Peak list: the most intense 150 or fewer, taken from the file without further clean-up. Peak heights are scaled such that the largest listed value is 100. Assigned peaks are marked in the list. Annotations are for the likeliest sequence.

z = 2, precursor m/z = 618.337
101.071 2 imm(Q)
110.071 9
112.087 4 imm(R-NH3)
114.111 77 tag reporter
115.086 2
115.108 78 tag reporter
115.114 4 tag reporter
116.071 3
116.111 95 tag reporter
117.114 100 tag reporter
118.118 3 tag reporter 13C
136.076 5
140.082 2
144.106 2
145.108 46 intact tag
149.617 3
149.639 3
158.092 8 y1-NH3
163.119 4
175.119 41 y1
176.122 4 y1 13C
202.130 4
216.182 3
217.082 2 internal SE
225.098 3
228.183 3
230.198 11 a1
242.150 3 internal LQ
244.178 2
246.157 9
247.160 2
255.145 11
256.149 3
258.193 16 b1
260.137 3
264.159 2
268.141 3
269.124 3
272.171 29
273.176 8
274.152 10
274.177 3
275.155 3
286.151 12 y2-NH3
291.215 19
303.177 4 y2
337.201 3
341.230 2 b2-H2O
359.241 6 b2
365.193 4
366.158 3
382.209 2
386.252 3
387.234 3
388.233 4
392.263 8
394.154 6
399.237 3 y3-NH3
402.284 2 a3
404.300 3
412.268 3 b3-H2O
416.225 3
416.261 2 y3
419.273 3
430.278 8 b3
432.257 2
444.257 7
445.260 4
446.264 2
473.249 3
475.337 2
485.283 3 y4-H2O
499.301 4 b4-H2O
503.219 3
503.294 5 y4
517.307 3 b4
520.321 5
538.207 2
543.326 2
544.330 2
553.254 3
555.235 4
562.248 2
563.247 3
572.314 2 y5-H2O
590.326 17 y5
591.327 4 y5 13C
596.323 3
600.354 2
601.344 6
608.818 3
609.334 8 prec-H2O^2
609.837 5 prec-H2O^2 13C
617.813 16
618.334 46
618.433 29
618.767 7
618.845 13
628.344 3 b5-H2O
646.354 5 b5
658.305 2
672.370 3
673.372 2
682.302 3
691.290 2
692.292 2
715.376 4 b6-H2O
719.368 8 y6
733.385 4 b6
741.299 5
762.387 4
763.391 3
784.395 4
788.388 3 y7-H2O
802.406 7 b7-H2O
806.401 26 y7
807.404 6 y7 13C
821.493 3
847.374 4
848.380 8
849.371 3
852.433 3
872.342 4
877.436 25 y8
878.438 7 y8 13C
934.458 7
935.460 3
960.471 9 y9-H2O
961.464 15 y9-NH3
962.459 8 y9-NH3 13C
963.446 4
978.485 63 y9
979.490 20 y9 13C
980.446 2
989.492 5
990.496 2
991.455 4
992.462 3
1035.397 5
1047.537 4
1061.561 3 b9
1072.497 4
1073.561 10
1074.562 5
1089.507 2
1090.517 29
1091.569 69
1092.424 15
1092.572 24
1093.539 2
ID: (itraq4)-LTASESSLQR
Certainty: 0.99
Bonds covered: 9 of 9
Protein: Early endosome antigen 1 (Eea1, Q8BL66)

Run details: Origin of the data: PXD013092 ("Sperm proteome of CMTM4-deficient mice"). The sample was obtained from Mus musculus. The sample: material: sperm; itraq mix: Cmtm4 knockout and wild type. For digestion, trypsin was used. The instrument was Q Exactive.